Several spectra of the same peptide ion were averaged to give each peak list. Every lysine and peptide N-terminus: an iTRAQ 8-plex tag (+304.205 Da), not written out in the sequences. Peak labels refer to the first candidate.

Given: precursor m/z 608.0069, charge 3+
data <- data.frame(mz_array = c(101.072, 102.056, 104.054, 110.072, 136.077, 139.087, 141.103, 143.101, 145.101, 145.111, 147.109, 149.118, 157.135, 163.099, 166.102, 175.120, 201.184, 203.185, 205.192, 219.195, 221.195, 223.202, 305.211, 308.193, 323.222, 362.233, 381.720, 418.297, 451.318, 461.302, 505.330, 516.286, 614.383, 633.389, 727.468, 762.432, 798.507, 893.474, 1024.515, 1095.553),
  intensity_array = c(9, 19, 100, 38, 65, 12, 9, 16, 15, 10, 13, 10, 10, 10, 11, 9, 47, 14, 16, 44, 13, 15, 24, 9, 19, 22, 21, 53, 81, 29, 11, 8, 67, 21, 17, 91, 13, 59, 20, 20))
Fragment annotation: 104.05 Imm-M; 762.43 b4; 451.32 y1; 614.38 y2; 136.08 Imm-Y; 893.47 b5; 418.30 b1; 305.21 whole tag; 633.39 b3; 1024.52 b6; 1095.55 b7; 102.06 Imm-E; 727.47 y3; 798.51 y4; 505.33 b2; 101.07 Imm-Q
Match: ISQEMMALYK
How sure: 0.99
Chemical formula: C67[13C]14H136N18[15N]2O22S2 | Monoisotopic mass: 1820.9990 Da | Share of listed intensity explained: 62% | Bonds covered: 9 of 9 | Taxon: Escherichia coli | Residues whose order the peaks leave open: none

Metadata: This sample is of Escherichia coli origin. Fragmentation by HCD.